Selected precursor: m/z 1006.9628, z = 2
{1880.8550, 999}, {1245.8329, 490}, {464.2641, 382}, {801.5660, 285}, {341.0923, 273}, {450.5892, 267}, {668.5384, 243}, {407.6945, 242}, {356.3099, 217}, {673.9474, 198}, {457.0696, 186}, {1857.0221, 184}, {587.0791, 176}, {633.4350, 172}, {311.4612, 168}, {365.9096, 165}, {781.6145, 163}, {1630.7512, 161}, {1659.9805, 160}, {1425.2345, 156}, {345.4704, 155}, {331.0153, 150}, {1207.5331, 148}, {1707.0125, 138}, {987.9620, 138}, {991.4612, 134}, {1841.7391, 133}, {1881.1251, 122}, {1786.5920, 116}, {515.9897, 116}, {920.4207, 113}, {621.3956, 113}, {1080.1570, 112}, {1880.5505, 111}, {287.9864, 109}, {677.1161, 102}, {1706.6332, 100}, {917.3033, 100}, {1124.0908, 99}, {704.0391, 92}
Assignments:
mz,ion
920.4207,y8
991.4612,y9
1207.5331,y11
What it could be:
* YIQ(+0.98)ATDLSEASQ(+0.98)EAVEEK [0.40]
* YIQATDLSEASQ(+0.98)EAVEEK picked at isotope +1 [0.15]
A deamidated peptide is hard to tell from a heavier isotope of the unmodified one.

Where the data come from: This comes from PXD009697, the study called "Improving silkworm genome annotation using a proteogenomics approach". Source species: Bombyx mori. The protein sample was treated with trypsin for digestion. The instrument used was LTQ Orbitrap.